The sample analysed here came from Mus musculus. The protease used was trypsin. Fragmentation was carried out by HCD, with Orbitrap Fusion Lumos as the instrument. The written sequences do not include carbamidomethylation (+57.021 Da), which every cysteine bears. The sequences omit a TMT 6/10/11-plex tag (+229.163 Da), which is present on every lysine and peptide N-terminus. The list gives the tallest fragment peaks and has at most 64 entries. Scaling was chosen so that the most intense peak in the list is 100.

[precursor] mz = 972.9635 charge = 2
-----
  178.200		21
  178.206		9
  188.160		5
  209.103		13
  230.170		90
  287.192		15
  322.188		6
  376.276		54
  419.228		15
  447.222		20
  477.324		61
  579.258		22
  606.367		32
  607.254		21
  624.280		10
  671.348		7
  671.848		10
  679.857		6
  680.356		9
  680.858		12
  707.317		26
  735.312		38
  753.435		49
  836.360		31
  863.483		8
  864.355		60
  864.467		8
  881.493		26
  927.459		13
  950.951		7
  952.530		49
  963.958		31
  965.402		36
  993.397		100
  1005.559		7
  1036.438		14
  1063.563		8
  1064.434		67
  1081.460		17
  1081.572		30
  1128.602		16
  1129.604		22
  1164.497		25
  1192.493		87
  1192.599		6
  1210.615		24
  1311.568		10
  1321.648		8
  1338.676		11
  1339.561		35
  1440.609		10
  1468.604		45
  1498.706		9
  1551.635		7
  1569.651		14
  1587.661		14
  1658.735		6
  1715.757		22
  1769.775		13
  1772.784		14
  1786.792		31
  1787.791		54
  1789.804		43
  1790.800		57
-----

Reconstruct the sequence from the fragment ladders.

The neutral mass is 1943.912 Da for the 2+ precursor at m/z 972.9635.

The y series goes from the C-terminus, and its starting value is water plus a proton (19.018):
y1 376.276: +357.258 = K(+229.16)
y2 477.324: +101.048 = T
y3 606.367: +129.043 = E
y4 753.435: +147.068 = F
y5 881.493: +128.058 = Q
y6 952.530: +71.037 = A
y7 1081.572: +129.042 = E
y8 1210.615: +129.043 = E
y9 1338.676: +128.061 = Q
y10 1498.706: +160.030 = C(+57.02)
y11 1658.735: +160.029 = C(+57.02)
MH+ exceeds the last y ion by 286.18, corresponding to G with the terminal +229.16

b series | from N-terminus | start H+ (1.007):
b1 287.192: +286.185 = G with the terminal +229.16
b2 447.222: +160.030 = C(+57.02)
b3 607.254: +160.032 = C(+57.02)
b4 735.312: +128.058 = Q
b5 864.355: +129.043 = E
b6 993.397: +129.042 = E
b7 1064.434: +71.037 = A
b8 1192.493: +128.059 = Q
b9 1339.561: +147.068 = F
b10 1468.604: +129.043 = E
b11 1569.651: +101.047 = T
MH+ - H2O - last b ion: 357.26 = K(+229.16)

The matched peptide reads GCCQEEAQFETK and has a calculated mass of 1943.912 Da.

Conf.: high, 99%
Peak identities: {"b6": 993.40, "tag ion": 230.17, "b8": 1192.49, "b7": 1064.43, "y2": 477.32, "b5": 864.36, "y1": 376.28, "y4": 753.44, "y6": 952.53, "b10": 1468.60, "b4": 735.31, "a6": 965.40, "b9": 1339.56, "y3": 606.37, "precursor-H2O++": 963.96, "a5": 836.36, "y7": 1081.57, "a4": 707.32, "y5": 881.49, "a8": 1164.50, "y8": 1210.62, "a3": 579.26, "b3": 607.25, "b2": 447.22, "a2": 419.23, "b1": 287.19, "b11": 1569.65, "a7": 1036.44, "y9": 1338.68, "a9": 1311.57, "a10": 1440.61, "y10": 1498.71, "y5-NH3": 864.47, "y5-H2O": 863.48, "y7-H2O": 1063.56, "y9-NH3": 1321.65, "b11-H2O": 1551.64, "y8-H2O": 1192.60, "y11": 1658.74}